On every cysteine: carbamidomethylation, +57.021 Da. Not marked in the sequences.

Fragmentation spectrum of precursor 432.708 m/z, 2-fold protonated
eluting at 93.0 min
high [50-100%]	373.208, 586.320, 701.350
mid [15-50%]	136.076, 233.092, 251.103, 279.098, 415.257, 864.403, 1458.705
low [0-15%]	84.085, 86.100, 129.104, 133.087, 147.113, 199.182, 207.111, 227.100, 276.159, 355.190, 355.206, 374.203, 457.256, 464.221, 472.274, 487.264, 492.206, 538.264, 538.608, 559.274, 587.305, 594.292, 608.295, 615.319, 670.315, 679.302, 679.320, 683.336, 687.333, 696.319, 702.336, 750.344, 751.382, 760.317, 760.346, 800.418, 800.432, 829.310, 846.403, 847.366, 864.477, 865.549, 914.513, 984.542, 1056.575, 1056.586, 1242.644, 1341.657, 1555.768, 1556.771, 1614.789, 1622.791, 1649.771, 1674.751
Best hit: YDGGVPEK
P(correct): 0.99
Chemical formula: C38H57N9O14
Theoretical neutral mass: 863.4025 Da
Share of listed intensity explained: 49%
Bonds covered: 6 of 7
Measured neutral mass: 863.401 Da
Marked peaks:
129.10  y1-H2O
136.08  imm(Y)
147.11  y1
251.10  a2
276.16  y2
279.10  b2
373.21  y3
472.27  y4
492.21  b5
586.32  y6
683.34  y7-H2O
701.35  y7

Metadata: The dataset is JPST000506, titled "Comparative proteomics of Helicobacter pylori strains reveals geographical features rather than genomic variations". Sample details: organism: Helicobacter pylori. For digestion, trypsin was used.